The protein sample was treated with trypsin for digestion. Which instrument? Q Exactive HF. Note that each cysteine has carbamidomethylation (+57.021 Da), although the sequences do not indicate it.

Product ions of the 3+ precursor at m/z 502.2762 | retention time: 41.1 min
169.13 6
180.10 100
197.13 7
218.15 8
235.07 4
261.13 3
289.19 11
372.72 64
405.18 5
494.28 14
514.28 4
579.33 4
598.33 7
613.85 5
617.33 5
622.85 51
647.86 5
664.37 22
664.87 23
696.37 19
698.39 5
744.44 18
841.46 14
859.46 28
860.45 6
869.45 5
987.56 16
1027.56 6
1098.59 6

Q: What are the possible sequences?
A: IM(+15.99)SGIKEERVGAAK, 99%

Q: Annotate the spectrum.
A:
197.13,b2-CH4SO
218.15,y2
261.13,b2
289.19,y3
405.18,b4
494.28,y9++
579.33,y11++
613.85,y12-H2O++
622.85,y12++
664.37,y13-CH4SO++
664.87,y13-CH4SO++ iso1
696.37,y13++
841.46,y8-H2O
859.46,y8
987.56,y9

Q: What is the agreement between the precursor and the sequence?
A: Calculated m/z 502.2766 implies an error of -0.8 ppm.

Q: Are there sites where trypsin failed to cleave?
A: Missed cleavage count: 2; located after K6 and R9.

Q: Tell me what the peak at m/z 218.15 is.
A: The peak at m/z 218.15 is y2: the last 2 residues (AK), charge 1+.